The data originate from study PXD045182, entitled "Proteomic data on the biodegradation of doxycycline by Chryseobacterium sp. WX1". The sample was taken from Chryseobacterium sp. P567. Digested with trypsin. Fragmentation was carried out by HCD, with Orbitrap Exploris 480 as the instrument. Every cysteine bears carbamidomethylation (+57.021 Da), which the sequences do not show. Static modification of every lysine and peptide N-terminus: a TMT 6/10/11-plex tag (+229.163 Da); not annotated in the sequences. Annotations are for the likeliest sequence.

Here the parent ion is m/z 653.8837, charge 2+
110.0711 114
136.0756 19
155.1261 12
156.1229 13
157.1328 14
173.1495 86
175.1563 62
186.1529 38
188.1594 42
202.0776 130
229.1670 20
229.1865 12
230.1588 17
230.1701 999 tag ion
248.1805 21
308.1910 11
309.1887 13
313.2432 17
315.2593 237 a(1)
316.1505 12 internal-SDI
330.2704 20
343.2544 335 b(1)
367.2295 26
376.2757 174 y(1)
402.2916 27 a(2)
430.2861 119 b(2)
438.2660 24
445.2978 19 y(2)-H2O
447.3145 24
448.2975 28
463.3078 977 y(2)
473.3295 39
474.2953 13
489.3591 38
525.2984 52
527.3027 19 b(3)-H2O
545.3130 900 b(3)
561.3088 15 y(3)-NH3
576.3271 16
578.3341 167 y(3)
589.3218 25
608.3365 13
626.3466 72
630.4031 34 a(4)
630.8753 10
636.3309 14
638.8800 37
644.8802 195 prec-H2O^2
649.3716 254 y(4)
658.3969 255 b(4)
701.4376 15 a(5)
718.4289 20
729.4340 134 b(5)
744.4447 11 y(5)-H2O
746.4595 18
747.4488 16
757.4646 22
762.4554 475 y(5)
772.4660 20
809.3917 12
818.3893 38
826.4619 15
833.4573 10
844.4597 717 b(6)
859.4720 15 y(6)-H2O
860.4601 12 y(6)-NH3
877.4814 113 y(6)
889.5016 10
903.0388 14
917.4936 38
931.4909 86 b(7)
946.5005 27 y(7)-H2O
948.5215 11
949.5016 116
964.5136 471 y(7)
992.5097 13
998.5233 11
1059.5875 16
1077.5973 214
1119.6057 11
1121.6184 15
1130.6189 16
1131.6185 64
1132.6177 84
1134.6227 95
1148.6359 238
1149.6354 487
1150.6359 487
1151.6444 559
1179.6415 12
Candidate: LSDIADSK (near certain, 99%)
PTMs: only the fixed ones | Chemical formula: C51[13C]8H101N11[15N]2O19 | Theoretical neutral mass: 1305.7546 Da | Intensity explained: 64% | Bond coverage: 7 of 7 | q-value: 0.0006 | Observed mass: 1305.753 Da